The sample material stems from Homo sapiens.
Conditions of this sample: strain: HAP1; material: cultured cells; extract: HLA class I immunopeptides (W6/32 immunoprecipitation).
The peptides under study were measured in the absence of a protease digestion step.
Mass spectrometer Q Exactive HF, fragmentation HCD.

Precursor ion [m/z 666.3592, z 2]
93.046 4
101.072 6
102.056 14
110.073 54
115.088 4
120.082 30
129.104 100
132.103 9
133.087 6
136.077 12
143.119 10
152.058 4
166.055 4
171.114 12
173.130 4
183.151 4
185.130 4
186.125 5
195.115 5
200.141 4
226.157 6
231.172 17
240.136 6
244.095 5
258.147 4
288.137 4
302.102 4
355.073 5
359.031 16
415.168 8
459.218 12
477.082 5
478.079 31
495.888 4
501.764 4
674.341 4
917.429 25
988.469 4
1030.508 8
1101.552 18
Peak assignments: y1 at 132.103 | y2 at 231.172 | b2 at 258.147 | b6 at 674.341 | b8 at 917.429 | b8 2+ at 459.218 | b9 at 1030.508 | b10 at 1101.552 | b2-H2O at 240.136 | E immonium at 102.056
Candidate: KESSIENEIAVL (90%)
Molecular formula: C57H98N14O22; Intensity explained: 24%; Cleavages seen: 6 of 11; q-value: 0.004; Source protein: Calcium/calmodulin-dependent protein kinase type 1D (CAMK1D, Q8IU85); Location: 62-73; Neutral mass: 1330.704 Da